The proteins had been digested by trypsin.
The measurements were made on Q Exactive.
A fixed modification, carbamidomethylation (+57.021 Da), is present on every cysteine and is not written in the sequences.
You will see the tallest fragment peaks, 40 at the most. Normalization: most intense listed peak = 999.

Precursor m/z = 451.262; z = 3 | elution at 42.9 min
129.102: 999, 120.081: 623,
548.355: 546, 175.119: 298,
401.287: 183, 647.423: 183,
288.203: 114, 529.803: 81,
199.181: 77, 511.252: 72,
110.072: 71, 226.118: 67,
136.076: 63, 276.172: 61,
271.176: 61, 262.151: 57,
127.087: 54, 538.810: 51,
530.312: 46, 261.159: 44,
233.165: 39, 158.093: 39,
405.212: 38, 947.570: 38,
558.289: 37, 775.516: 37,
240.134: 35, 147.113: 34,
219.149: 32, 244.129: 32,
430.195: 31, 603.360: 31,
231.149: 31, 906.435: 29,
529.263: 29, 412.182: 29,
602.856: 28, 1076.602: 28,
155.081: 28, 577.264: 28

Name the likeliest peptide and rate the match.
FKEGDKVFLIR (secure)

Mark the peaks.
y1 (175.119) | y2 (288.203) | y3 (401.287) | y4 (548.355) | y5 (647.423) | y6 (775.516) | y8 (947.570) | y9 (1076.602) | y9++ (538.810) | y10++ (602.856) | b2 (276.172) | b3 (405.212) | b5 (577.264) | y1-NH3 (158.093) | y2-NH3 (271.176) | y9-H2O++ (529.803) | internal FL-CO (233.165) | internal DK (244.129) | internal FL (261.159) | internal KEGD (430.195) | F immonium (120.081) | y10++ iso1 (603.360)

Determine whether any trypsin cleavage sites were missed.
2; cleavage was missed after K2 and K6.

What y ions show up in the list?
y1, y2, y3, y4, y5, y6, y8, y9 and y10.

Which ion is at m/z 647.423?
m/z 647.423 = y5; the last 5 residues (VFLIR), charge 1+.